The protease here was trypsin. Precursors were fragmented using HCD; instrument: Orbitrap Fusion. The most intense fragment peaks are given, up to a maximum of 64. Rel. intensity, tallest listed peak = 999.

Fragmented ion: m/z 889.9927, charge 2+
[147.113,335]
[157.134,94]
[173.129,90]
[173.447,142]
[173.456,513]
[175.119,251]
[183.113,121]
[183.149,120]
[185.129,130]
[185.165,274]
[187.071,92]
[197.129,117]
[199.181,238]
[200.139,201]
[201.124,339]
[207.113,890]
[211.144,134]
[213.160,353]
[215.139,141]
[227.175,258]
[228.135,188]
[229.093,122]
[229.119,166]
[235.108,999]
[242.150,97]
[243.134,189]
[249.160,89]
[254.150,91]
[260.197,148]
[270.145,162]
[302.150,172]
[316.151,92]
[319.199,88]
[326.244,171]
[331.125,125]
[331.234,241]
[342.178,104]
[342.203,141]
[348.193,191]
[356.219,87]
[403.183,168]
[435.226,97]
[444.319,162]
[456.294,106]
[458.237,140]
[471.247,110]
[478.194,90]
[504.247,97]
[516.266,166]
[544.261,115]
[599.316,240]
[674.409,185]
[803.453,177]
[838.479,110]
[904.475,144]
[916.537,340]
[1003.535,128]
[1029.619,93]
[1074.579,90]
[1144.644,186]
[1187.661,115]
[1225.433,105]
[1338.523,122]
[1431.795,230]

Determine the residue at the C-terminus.
Lysine, i.e. K.

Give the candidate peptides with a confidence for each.
AYISSLDILETEIAIK
Confidence in the match: 99%

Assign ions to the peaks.
  147.113 y1
  260.197 y2
  331.234 y3
  444.319 y4
  674.409 y6
  803.453 y7
  916.537 y8
  1029.619 y9
  1144.644 y10
  1431.795 y13
  235.108 b2
  348.193 b3
  435.226 b4
  504.247 b5-H2O
  207.113 a2
  316.151 int(SLD)
  342.203 int(LDI)
  356.219 int(ILE)
  403.183 int(SSLD)
  471.247 int(DILE)

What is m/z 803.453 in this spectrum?
The peak at m/z 803.453 is y7: the last 7 residues (ETEIAIK), charge 1+.

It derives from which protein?
Aspartate--ammonia ligase (asnA, P58824), residues 2 to 17.

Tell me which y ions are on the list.
y1, y2, y3, y4, y6, y7, y8, y9, y10 and y13.

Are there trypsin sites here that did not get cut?
No, none.